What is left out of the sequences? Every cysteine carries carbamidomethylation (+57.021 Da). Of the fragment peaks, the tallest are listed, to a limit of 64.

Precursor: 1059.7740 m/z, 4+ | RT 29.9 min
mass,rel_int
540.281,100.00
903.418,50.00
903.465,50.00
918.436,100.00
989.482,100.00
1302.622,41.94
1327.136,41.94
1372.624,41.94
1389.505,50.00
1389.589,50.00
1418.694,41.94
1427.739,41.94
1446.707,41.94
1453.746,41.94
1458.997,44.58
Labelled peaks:
m/z 918.44: y7
m/z 1302.62: y11
m/z 989.48: b9
m/z 1372.62: y12-NH3
ID: IFDGVTVEQSTTQKDELVVSGNSLEAVSQNAADVQQICR
Reliability: weak, 60%
Could also be: another sequence or form [weak, 40%]
Measured neutral mass: 4235.067 Da

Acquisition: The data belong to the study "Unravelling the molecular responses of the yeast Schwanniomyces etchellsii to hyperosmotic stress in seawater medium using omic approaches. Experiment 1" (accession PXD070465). Sample details: organism: Schwanniomyces etchellsii; strain: CECT 11406; material: yeast cells. For digestion, trypsin was used. Measured on TripleTOF 6600+.